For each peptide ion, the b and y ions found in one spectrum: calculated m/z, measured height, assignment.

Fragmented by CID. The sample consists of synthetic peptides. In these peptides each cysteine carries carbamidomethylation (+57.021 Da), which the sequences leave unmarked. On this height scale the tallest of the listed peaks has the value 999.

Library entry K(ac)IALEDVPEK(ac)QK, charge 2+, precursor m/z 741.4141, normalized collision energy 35
275.171   20 [y_2]
284.197   110 [b_2]
355.234   200 [b_3]
356.697   10 [b_6++]
445.277   40 [y_3]
468.318   90 [b_4]
519.279   40 [b_9++]
564.301   10 [y_9++]
574.320   20 [y_4]
597.361   130 [b_5]
599.819   20 [y_10++]
656.361   10 [y_11++]
668.361   20 [b_11++]
671.372   999 [y_5]
712.388   140 [b_6]
770.441   130 [y_6]
811.456   490 [b_7]
885.468   330 [y_7]
1014.510   360 [y_8]
1037.551   40 [b_9]
1127.594   250 [y_9]
1198.631   539 [y_10]
1207.657   70 [b_10]
1311.715   10 [y_11]
1335.715   50 [b_11]

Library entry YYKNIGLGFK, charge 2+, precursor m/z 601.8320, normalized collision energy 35
261.158   100 [y_5++]
294.181   50 [y_2]
327.134   130 [b_2]
341.682   70 [b_5++]
351.203   180 [y_3]
370.192   10 [b_6++]
374.721   40 [y_7++]
426.734   30 [b_7++]
438.769   290 [y_8++]
455.229   70 [b_3]
464.287   110 [y_4]
520.300   390 [y_9++]
521.308   809 [y_5]
528.779   30 [b_9++]
569.272   679 [b_4]
634.392   939 [y_6]
682.356   330 [b_5]
739.377   60 [b_6]
748.435   20 [y_7]
852.461   130 [b_7]
876.530   999 [y_8]
909.483   40 [b_8]
1039.594   70 [y_9]
1056.551   150 [b_9]

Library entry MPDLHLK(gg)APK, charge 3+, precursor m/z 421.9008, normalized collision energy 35
297.639   10 [b_5++]
344.127   10 [b_3]
460.787   50 [y_7++]
518.301   50 [y_8++]
557.341   40 [y_4]
566.827   999 [y_9++]
594.270   20 [b_5]
670.425   10 [y_5]

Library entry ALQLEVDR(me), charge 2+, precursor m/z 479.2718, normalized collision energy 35
185.128   160 [b_2]
189.135   60 [y_1]
266.640   10 [y_4++]
304.162   180 [y_2]
313.187   360 [b_3]
387.211   999 [y_6++]
403.230   300 [y_3]
426.271   270 [b_4]
443.753   50 [y_7++]
532.273   470 [y_4]
555.314   210 [b_5]
645.357   759 [y_5]
654.382   90 [b_6]
769.409   60 [b_7]
773.415   320 [y_6]

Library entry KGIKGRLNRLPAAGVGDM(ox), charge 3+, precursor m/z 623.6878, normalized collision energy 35
281.080   30 [y_2]
338.102   50 [y_3]
427.303   20 [b_4]
437.170   20 [y_4]
494.192   20 [y_5]
501.755   10 [y_10++]
512.330   50 [b_9++]
565.229   20 [y_6]
568.872   999 [b_10++]
640.425   20 [b_6]
652.917   80 [b_12++]
688.436   50 [b_13++]
716.947   110 [b_14++]
721.880   110 [y_14++]
733.319   30 [y_8]
753.509   50 [b_7]
766.481   370 [b_15++]
785.928   140 [y_15++]
794.992   240 [b_16++]
842.470   90 [y_16++]
846.403   10 [y_9]
852.505   919 [b_17++]
870.981   919 [y_17++]

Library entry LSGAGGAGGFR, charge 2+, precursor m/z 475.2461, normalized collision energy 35
175.119   20 [y_1]
201.123   240 [b_2]
258.145   90 [b_3]
311.159   40 [y_7++]
322.187   30 [y_2]
329.182   300 [b_4]
375.188   210 [y_9++]
379.209   100 [y_3]
386.203   110 [b_5]
418.704   260 [y_10++]
436.230   430 [y_4]
443.225   60 [b_6]
507.267   150 [y_5]
514.262   130 [b_7]
564.289   340 [y_6]
571.283   30 [b_8]
621.310   999 [y_7]
692.347   150 [y_8]
749.369   919 [y_9]
775.373   20 [b_10]
836.401   190 [y_10]

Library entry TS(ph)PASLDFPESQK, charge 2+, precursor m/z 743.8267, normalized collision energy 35
269.053   60 [b_2]
275.171   20 [y_2]
362.203   90 [y_3]
366.106   20 [b_3]
437.143   70 [b_4]
482.243   10 [y_8++]
491.246   20 [y_4]
524.175   40 [b_5]
525.759   30 [y_9++]
561.277   20 [y_10++]
588.299   759 [y_5]
609.804   999 [y_11++]
637.259   60 [b_6]
693.303   100 [y_12++]
735.367   500 [y_6]
752.286   20 [b_7]
850.394   360 [y_7]
899.355   90 [b_8]
963.478   300 [y_8]
996.407   10 [b_9]
1050.510   300 [y_9]
1121.547   60 [y_10]
1125.450   30 [b_10]
1218.600   210 [y_11]

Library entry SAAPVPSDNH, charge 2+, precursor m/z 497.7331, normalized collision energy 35
156.077   20 [y_1]
159.076   60 [b_2]
230.114   160 [b_3]
270.120   20 [y_2]
327.166   10 [b_4]
383.180   999 [y_7++]
385.147   20 [y_3]
418.698   639 [y_8++]
426.235   240 [b_5]
569.231   460 [y_5]
610.320   10 [b_7]
668.300   20 [y_6]
765.353   500 [y_7]
836.390   40 [y_8]
839.389   20 [b_9]

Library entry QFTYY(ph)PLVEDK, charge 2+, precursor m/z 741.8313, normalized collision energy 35
262.140   100 [y_2]
276.134   120 [b_2]
377.182   70 [b_3]
391.182   280 [y_3]
472.212   40 [y_7++]
490.251   120 [y_4]
540.245   30 [b_4]
553.744   689 [y_8++]
603.335   110 [y_5]
604.268   569 [y_9++]
677.802   240 [y_10++]
700.388   999 [y_6]
783.275   50 [b_5]
880.328   30 [b_6]
943.417   549 [y_7]
993.412   50 [b_7]
1092.480   70 [b_8]
1106.481   320 [y_8]
1207.528   330 [y_9]
1221.523   110 [b_9]
1336.550   70 [b_10]
1354.597   10 [y_10]

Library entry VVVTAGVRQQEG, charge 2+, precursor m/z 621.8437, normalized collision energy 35
199.144   60 [b_2]
205.082   20 [y_2]
298.213   70 [b_3]
333.140   40 [y_3]
358.688   10 [y_6++]
387.199   10 [y_7++]
399.260   70 [b_4]
422.717   20 [y_8++]
455.777   20 [b_9++]
461.199   70 [y_4]
470.297   180 [b_5]
473.241   50 [y_9++]
519.806   180 [b_10++]
522.775   400 [y_10++]
527.319   200 [b_6]
572.309   70 [y_11++]
584.328   999 [b_11++]
617.300   60 [y_5]
626.387   20 [b_7]
716.369   120 [y_6]
773.390   599 [y_7]
782.488   220 [b_8]
844.427   240 [y_8]
910.547   120 [b_9]
945.475   270 [y_9]
1038.605   190 [b_10]
1044.543   130 [y_10]

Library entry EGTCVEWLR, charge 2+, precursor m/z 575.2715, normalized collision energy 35
175.119   110 [y_1]
187.071   20 [b_2]
288.119   290 [b_3]
431.716   90 [y_6++]
448.150   20 [b_4]
474.282   539 [y_3]
482.239   120 [y_7++]
510.750   40 [y_8++]
547.218   220 [b_5]
603.325   999 [y_4]
676.261   60 [b_6]
702.393   300 [y_5]
862.340   110 [b_7]
963.472   10 [y_7]
975.424   50 [b_8]

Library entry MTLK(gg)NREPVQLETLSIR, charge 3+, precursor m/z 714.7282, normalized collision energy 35
233.095   40 [b_2]
244.663   20 [y_4++]
288.203   30 [y_2]
295.187   20 [y_5++]
375.235   310 [y_3]
416.250   10 [y_7++]
429.734   90 [b_6++]
480.280   90 [y_8++]
488.319   120 [y_4]
494.256   50 [b_7++]
529.814   20 [y_9++]
542.782   40 [b_8++]
578.340   250 [y_10++]
588.317   120 [b_4]
589.367   330 [y_5]
592.316   250 [b_9++]
642.862   390 [y_11++]
656.346   370 [b_10++]
702.360   50 [b_5]
718.409   70 [y_6]
777.409   290 [b_12++]
777.934   589 [y_13++]
827.933   80 [b_13++]
831.493   340 [y_7]
858.461   579 [b_6]
884.475   999 [b_14++]
899.003   549 [y_14++]
927.991   80 [b_15++]
955.545   450 [y_15++]
959.552   390 [y_8]
984.533   70 [b_16++]
987.504   170 [b_7]
1006.068   270 [y_16++]
1058.620   30 [y_9]
1084.557   10 [b_8]
1155.673   90 [y_10]
1183.625   70 [b_9]
1284.716   10 [y_11]

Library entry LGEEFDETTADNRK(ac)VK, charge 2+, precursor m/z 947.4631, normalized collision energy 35
300.155   30 [b_3]
416.287   50 [y_3]
429.198   60 [b_4]
487.275   40 [y_8++]
537.799   30 [y_9++]
572.388   60 [y_4]
576.266   60 [b_5]
602.320   80 [y_10++]
659.833   80 [y_11++]
686.431   999 [y_5]
691.293   200 [b_6]
733.368   360 [y_12++]
739.823   20 [b_13++]
797.889   330 [y_13++]
801.458   320 [y_6]
820.336   90 [b_7]
824.876   90 [b_14++]
862.410   120 [y_14++]
872.495   380 [y_7]
874.410   170 [b_15++]
890.921   160 [y_15++]
921.384   80 [b_8]
973.543   330 [y_8]
1022.431   50 [b_9]
1074.590   380 [y_9]
1093.468   40 [b_10]
1203.633   639 [y_10]
1208.495   330 [b_11]
1318.660   290 [y_11]
1322.538   20 [b_12]
1465.728   120 [y_12]
1478.639   90 [b_13]
1594.771   20 [y_13]
1648.745   60 [b_14]
1747.813   150 [b_15]